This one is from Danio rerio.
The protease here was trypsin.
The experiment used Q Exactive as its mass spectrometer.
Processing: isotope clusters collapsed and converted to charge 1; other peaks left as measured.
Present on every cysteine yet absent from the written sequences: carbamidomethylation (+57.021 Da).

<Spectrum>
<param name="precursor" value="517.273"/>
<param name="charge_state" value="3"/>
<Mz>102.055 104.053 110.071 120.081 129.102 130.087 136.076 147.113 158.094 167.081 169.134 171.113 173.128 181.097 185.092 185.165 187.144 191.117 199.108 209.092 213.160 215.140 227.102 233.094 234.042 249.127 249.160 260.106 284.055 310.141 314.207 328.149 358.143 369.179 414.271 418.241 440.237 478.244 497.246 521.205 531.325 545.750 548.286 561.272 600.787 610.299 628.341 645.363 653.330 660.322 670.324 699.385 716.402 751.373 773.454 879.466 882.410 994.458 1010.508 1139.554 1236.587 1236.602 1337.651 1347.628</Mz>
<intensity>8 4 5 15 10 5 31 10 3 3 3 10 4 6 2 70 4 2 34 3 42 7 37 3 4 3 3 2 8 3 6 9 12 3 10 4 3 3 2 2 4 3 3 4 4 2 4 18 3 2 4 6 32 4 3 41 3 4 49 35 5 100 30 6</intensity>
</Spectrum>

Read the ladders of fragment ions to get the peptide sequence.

The precursor m/z of 517.273 at charge 3+ translates to a neutral mass of 1548.797 Da.

In the y series, reading runs from the C-terminus and begins at water plus a proton (19.018):
y1 147.113: +128.095 = K
y3 418.241: +271.128 = tentatively D + R, order unknown
y4 531.325: +113.084 = L/I
y5 645.363: +114.038 = N
y6 716.402: +71.039 = A
y7 879.466: +163.064 = Y
y8 1010.508: +131.042 = M
y9 1139.554: +129.046 = E
y10 1236.602: +97.048 = P
y11 1337.651: +101.049 = T
Difference between MH+ and the last y ion: 212.15 = tentatively L/I + V, order unknown

b series (read from the N-terminus; start 1.007, a proton):
b2 213.160: +212.153 = tentatively L/I + V, order unknown
b3 314.207: +101.047 = T

Together the steps give [212.153 Da]TPEMYANL[271.128 Da]K, with each open stretch written as its mass. Each L may be isoleucine.

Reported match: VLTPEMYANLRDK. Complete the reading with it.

VL weighs 212.152, for the gap of 212.153.
RD weighs 271.128, for the gap of 271.128.
The peptide's calculated mass is 1548.797 Da.

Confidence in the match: 0.99
Peak labels:
1236.602: y10
185.165: a2
1010.508: y8
213.160: b2
879.466: y7
227.102: int PE
1139.554: y9
199.108: int TP
716.402: y6
136.076: imm Y
1337.651: y11
645.363: y5
358.143: int PEM
129.102: y1-H2O
147.113: y1
171.113: int TP-CO
328.149: int TPE
102.055: imm E
215.140: int LT
314.207: b3
181.097: int TP-H2O
699.385: y6-NH3
130.087: y1-NH3
187.144: int LT-CO
531.325: y4
104.053: imm M
561.272: y9-H2O++
628.341: y5-NH3
418.241: y3
310.141: int TPE-H2O
440.237: y7++
653.330: b6-H2O
209.092: int PE-H2O
497.246: y8-NH3++
521.205: int PEMY
660.322: y11-H2O++